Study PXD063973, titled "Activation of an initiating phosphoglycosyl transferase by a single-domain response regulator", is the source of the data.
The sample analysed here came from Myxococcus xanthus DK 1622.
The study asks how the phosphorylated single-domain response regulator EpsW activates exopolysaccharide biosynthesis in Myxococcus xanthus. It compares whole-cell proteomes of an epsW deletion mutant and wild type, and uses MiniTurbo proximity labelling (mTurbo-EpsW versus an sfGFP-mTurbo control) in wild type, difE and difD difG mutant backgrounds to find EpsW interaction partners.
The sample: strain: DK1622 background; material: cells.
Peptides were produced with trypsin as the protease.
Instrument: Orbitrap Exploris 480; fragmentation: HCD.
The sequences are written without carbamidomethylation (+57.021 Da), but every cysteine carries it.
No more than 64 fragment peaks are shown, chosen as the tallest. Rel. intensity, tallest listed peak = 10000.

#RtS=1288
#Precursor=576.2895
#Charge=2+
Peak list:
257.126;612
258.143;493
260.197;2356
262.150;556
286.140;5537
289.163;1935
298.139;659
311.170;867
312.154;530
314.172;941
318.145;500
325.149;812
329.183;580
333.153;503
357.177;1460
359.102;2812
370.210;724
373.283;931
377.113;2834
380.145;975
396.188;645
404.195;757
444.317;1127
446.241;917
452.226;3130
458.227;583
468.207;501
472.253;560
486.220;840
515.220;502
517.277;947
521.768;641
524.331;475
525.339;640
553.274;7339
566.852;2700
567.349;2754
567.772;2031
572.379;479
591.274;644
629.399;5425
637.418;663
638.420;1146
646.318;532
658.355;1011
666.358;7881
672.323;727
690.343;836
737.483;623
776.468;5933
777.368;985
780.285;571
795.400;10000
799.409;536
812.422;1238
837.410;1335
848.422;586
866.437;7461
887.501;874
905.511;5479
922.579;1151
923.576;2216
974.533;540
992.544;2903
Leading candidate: GDLAELTYGGR
Probability correct: 0.99
PTMs: none; Precursor error: +2.3 ppm; Share of listed intensity explained: 44%; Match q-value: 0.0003; Source protein: Molybdopterin oxidoreductase, iron-sulfur binding subunit (MXAN_6079, Q1CZF9); Protein positions: 678-688; Termini: one end was not made by the enzyme; Order taken from the database: G1-L3, G9-R11
Ions assigned:
258.14  a_3
286.14  b_3
289.16  y_3
314.17  int LAE
329.18  a_4
357.18  b_4
452.23  y_4
458.23  a_5
468.21  b_5-H2O
486.22  b_5
553.27  y_5
567.77  parent-NH3 2+
666.36  y_6
795.40  y_7
848.42  y_8-H2O
866.44  y_8